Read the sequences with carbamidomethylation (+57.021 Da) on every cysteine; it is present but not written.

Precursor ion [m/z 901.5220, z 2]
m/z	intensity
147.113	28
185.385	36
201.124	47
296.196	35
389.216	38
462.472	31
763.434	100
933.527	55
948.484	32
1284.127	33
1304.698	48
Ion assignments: y6 at 763.434; y8 at 933.527; y11 at 1304.698; b2 at 201.124; internal-PYK at 389.216; b3-H2O at 296.196; y1 at 147.113
ID: ISIALEELGLPYKVEK (fairly confident)
PTMs: none
Calculated mass: 1801.0237 Da
Matched intensity: 73%
Protein match: Glutathione S-transferase (ASPBRDRAFT_38559, A0A1L9UWS4)
Residues: 19-34
Observed mass: 1801.029 Da
Residues whose order the peaks leave open: I1-S2, I3-L5, E6-L8, G9-L10, P11-E15

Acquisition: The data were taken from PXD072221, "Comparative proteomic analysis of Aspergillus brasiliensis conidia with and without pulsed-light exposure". The biological source of the sample is Aspergillus brasiliensis CBS 101740. Experimental condition: strain: CBS 101740; material: conidia; treatment: pulsed light; dose: 1.24 J/cm2. Digestion was done with trypsin. MS/MS acquired on Q Exactive HF.